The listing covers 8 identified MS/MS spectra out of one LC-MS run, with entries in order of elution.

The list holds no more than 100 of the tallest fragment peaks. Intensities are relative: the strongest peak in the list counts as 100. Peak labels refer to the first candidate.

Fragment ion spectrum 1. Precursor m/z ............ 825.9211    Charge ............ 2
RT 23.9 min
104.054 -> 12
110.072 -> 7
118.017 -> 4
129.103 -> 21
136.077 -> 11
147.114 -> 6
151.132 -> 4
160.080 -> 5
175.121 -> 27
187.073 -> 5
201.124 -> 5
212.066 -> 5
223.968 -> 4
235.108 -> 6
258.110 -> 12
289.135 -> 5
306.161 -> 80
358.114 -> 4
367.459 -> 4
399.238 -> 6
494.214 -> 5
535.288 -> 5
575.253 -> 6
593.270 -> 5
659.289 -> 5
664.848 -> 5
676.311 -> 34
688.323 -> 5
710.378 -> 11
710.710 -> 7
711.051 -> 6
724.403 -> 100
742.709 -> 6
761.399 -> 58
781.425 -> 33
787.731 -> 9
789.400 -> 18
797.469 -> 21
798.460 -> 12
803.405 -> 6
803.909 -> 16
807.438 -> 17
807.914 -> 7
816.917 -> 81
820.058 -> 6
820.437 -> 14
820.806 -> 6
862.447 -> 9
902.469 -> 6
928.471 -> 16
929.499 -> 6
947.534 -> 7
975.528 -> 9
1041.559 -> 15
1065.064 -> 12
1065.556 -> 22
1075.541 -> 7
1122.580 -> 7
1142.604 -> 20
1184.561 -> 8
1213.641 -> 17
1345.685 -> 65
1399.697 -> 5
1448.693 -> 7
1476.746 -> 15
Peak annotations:
mz,ion
816.917,precursor-H2O^2+
306.161,y2
1345.685,b13
761.399,y14^2+
676.311,y6
175.121,y1
1142.604,b11-NH3
789.400,y7
1213.641,y11-NH3
928.471,y8-NH3
1041.559,y9-NH3
104.054,imm M
258.110,b3
136.077,imm Y
862.447,b8
975.528,b9
947.534,a9
235.108,internal AY
575.253,b6-H2O
187.073,b2
659.289,y6-NH3
289.135,y2-NH3
Putative IDs:
  EGAYATLRLPSGEMR (high)

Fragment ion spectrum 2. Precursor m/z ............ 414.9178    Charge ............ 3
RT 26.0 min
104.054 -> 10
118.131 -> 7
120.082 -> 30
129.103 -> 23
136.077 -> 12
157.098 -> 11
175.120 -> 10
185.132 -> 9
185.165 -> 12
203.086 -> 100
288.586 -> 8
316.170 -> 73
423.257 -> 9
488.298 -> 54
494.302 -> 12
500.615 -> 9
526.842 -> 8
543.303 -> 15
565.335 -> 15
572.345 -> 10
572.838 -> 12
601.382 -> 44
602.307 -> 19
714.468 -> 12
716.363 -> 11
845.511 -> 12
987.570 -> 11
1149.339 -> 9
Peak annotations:
mz,ion
316.170,internal AML
488.298,y5
601.382,y6
129.103,a2
714.468,y7
845.511,y8
494.302,y10^2+
987.570,y10
157.098,b2
104.054,imm M
572.345,y12^2+
423.257,y8^2+
Putative IDs:
  VGVAAMLLGAGRK (high)

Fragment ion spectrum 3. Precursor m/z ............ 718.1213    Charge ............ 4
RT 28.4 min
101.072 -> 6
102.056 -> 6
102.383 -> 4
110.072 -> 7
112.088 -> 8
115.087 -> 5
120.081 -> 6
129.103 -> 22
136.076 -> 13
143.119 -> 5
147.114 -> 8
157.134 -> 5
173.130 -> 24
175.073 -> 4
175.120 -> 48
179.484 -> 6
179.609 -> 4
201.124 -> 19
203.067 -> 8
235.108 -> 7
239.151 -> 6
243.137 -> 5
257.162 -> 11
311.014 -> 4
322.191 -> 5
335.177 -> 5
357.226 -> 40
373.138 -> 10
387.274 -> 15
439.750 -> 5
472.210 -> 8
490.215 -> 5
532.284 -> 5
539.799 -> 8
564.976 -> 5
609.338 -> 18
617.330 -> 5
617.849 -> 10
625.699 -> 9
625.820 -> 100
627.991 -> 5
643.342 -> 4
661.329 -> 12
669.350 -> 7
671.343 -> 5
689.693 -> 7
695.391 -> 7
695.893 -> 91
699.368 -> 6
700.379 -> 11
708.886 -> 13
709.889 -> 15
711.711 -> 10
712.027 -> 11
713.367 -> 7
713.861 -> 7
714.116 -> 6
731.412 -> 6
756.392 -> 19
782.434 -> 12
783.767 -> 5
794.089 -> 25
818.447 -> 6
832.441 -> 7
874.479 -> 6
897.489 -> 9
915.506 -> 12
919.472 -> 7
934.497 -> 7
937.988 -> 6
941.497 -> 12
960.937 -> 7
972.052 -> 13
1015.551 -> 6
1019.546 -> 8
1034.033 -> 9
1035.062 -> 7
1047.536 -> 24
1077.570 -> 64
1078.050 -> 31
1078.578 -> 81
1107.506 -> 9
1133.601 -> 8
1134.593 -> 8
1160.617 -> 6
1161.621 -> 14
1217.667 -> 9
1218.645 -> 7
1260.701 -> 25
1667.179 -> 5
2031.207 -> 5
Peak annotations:
mz,ion
175.120,y1
794.089,y23^3+
756.392,y22^3+
782.434,y7
373.138,b4-H2O
1034.033,y20^2+
897.489,y17^2+
112.088,imm R-NH3
203.067,b2
472.210,b5-H2O
689.693,y20^3+
110.072,imm H
669.350,y6
713.861,precursor-NH3^4+
120.081,imm F
714.116,precursor-NH3^4+ 13C
818.447,y15^2+
102.056,imm E
101.072,imm Q
490.215,b5
532.284,y5
335.177,y6^2+
175.073,a2
Putative IDs:
  SDSTVLISGESGTGKELFAHAIHAASQR (fairly high)
Another precursor seems to contribute: TVRPYGLMELVR [z=2] - b2 201.124, b3 357.226, y3 387.274, b9 1047.536, b10 1160.617

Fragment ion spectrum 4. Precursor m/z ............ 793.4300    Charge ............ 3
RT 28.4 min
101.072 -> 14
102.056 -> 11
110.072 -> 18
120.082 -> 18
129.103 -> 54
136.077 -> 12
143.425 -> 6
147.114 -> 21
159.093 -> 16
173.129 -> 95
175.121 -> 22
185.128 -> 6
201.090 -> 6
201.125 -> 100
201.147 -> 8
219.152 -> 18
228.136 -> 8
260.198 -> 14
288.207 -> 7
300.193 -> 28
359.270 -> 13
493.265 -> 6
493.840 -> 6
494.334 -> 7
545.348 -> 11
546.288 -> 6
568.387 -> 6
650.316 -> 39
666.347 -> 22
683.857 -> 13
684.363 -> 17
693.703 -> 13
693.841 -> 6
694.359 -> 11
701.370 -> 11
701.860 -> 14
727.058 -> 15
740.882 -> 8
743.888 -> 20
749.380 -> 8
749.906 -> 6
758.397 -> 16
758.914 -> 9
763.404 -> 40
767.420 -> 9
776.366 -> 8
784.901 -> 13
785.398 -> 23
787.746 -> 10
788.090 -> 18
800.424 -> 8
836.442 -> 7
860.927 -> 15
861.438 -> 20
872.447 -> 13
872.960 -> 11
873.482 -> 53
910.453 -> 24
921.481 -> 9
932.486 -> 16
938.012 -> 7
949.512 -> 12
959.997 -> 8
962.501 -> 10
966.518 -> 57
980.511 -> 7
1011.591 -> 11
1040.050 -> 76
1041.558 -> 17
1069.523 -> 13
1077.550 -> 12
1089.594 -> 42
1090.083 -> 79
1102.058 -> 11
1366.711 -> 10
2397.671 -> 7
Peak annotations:
mz,ion
201.125,b2
173.129,a2
1040.050,y17^2+
966.518,y16^2+
129.103,y1-H2O
873.482,y14^2+
1089.594,y18^2+
300.193,b3
147.114,y1
120.082,imm F
758.397,b13^2+
260.198,y2
101.072,imm Q
693.703,y17^3+
359.270,y3
136.077,imm Y
102.056,imm E
787.746,precursor-NH3^3+
758.914,y12-NH3^2+
749.380,b13-H2O^2+
938.012,y15^2+
Putative IDs:
  TVVFGEPDEKQREIYEVVLK (fairly high)
Another precursor seems to contribute: KVQVINSLEPSIHALSDEELR [z=3] - y1 175.121, y2 288.207, b5 568.387, y7 861.438, b9 1011.591, y12 1366.711

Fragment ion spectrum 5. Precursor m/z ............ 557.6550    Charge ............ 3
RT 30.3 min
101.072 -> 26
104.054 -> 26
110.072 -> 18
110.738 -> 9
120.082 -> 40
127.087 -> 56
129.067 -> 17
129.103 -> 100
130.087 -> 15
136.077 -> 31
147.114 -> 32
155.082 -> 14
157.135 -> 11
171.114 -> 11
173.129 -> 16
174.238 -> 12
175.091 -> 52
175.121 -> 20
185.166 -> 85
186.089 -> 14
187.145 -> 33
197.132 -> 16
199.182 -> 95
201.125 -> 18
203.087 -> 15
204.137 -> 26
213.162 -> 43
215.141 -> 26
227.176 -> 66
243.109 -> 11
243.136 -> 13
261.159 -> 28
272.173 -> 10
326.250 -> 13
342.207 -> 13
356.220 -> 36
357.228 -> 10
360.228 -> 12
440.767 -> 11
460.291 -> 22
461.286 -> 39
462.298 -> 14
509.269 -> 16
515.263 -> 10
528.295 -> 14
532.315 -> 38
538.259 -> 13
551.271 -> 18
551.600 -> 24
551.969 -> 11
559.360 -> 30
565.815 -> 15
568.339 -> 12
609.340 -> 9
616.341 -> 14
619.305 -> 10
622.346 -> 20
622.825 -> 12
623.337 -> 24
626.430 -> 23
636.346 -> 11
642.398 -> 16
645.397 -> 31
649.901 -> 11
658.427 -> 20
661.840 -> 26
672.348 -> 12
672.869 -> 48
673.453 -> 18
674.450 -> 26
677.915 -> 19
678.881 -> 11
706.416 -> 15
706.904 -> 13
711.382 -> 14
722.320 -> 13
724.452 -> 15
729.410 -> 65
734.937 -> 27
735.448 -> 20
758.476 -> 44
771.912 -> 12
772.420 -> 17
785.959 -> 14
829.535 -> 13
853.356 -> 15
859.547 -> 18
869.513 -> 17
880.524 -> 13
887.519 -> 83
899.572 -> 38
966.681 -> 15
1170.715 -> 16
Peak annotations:
mz,ion
129.103,y1-H2O
175.091,a2
147.114,y1
734.937,y14^2+
204.137,y2
104.054,imm M
626.430,y6
677.915,y13^2+
642.398,y12^2+
203.087,b2
130.087,y1-NH3
966.681,y9
Putative IDs:
  AMNAGMELVKPLLVGK (fairly high)
Another precursor seems to contribute: LLELLATVNK [z=2] - b2 227.176, y2 261.159, b3 356.220, y3 360.228, y5 532.315, y6 645.397

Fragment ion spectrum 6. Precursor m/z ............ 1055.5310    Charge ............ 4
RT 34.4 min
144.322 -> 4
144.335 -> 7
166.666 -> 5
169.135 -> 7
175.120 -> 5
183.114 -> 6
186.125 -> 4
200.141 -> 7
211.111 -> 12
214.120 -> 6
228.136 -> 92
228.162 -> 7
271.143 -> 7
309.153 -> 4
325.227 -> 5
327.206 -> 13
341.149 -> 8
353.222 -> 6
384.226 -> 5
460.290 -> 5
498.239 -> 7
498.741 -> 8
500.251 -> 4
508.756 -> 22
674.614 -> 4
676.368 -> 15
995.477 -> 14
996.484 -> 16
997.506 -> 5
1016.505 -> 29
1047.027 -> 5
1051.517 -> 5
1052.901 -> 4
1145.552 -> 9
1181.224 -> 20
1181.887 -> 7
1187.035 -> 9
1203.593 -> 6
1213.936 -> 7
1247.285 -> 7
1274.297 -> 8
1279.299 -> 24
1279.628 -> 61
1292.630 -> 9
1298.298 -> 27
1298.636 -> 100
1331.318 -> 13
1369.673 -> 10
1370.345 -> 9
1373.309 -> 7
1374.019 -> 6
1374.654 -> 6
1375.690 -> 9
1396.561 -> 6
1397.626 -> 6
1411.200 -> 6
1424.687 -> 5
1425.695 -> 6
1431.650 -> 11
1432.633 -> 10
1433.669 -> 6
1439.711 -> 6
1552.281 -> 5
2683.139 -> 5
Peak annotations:
mz,ion
1298.636,y35^3+ 13C
228.136,b2
1279.628,y34^3+ 13C
1016.505,y9
1298.298,y35^3+
1279.299,y34^3+
508.756,y9^2+
676.368,y6
1331.318,y36^3+
327.206,b3
211.111,b2-NH3
1431.650,y13
1145.552,y10
341.149,internal PQD
200.141,a2
271.143,internal NVG
1213.936,y32^3+
1433.669,y25-H2O^2+
353.222,internal VGPV
460.290,y4
384.226,b4
175.120,y1
500.251,y9-NH3^2+
Putative IDs:
  INVGPVVAEVEEVRVEKPNVMQGWQGNDEPQDSETAIR (fairly high)

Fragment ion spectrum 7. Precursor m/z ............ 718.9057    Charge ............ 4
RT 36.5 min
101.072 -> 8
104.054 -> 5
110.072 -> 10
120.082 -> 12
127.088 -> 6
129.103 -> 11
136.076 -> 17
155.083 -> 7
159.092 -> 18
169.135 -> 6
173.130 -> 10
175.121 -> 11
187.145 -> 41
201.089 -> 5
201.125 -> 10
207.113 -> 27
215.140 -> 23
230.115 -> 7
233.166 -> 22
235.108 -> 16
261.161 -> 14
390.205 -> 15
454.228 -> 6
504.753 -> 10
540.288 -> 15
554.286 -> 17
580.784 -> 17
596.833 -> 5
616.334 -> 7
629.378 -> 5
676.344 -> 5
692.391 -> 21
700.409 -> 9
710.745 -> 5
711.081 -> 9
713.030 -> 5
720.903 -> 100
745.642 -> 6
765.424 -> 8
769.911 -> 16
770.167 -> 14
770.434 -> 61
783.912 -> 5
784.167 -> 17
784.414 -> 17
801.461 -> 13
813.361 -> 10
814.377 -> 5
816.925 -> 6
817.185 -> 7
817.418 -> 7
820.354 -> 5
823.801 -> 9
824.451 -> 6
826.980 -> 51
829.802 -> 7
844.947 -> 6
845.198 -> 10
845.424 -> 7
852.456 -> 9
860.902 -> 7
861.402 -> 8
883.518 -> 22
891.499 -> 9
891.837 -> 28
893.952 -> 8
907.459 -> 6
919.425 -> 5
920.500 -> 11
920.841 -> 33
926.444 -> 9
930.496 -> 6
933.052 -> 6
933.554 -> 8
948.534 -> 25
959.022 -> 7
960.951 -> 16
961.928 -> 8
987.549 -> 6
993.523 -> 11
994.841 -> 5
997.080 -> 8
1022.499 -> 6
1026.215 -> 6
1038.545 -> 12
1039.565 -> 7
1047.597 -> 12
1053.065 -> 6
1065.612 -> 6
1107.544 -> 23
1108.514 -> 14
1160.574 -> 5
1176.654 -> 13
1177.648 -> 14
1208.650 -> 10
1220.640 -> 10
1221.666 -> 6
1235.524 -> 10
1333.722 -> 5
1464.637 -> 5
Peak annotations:
mz,ion
720.903,y14^2+
770.434,y15^2+
826.980,y16^2+
920.841,y25^3+ 13C
891.837,y24^3+ 13C
1107.544,b9
883.518,y17^2+
692.391,y13^2+
159.092,imm W
554.286,b9^2+
920.500,y25^3+
175.121,y1
504.753,b8^2+
201.125,b2
173.130,a2
1220.640,b10
110.072,imm H
891.499,y24^3+
711.081,y20^3+ 13C
765.424,b14-NH3^2+
997.080,y19^2+
933.554,y18^2+ 13C
101.072,imm Q
616.334,y5
1065.612,y20^2+
933.052,y18^2+
1333.722,b11
710.745,y20^3+
Putative IDs:
  LSWQDIHQVILVGGSTRVPAVQEAIR (fairly high)
Another precursor seems to contribute: FIEVFTANQVLR [z=2] - b2 261.161, b3 390.205, y5 629.378, y6 700.409, y7 801.461, y8 948.534, y9 1047.597

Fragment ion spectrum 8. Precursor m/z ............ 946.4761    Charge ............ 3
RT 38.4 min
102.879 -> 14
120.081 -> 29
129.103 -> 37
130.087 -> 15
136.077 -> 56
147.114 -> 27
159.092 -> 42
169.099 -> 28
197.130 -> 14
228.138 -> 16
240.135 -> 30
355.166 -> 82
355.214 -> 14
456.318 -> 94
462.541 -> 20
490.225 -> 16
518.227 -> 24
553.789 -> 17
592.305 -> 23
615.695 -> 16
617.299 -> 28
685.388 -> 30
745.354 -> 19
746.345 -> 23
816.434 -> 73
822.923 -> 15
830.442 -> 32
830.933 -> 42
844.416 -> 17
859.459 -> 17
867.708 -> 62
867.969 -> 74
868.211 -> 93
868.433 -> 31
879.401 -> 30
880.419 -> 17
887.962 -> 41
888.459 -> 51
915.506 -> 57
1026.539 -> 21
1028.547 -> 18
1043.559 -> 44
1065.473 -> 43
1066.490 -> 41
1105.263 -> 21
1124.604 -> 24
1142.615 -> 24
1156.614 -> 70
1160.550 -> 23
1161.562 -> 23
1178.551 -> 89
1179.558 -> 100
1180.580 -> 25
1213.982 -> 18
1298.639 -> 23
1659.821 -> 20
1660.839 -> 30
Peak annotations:
mz,ion
1179.558,b9 13C
456.318,y4
1178.551,b9
355.166,b3-NH3
816.434,y7
915.506,y8
136.077,imm Y
1043.559,y9
1065.473,b8
159.092,imm W
129.103,y1-H2O
685.388,y6
240.135,internal PAA
879.401,b7
617.299,internal PAADYV
147.114,y1
1124.604,y10-H2O
518.227,internal PAADY
1142.615,y10
1161.562,b9-H2O 13C
1160.550,b9-H2O
1026.539,y9-NH3
1659.821,y15
130.087,y1-NH3
Putative IDs:
  NKEQDYTWIPAADYVQVMNDPVLK (fairly high)

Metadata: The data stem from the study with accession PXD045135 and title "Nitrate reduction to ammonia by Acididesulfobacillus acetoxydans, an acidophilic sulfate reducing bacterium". The material is from Acididesulfobacillus acetoxydans. Sample conditions: strain: DSM 29876; material: cells; medium: anoxic basal medium with glycerol and yeast extract; time: mid-exponential phase; treatment: nitrate as electron acceptor (20 mM nitrate). Proteins were digested with trypsin. The peptide ions were fragmented by HCD; the mass spectrometer was Orbitrap Exploris 480.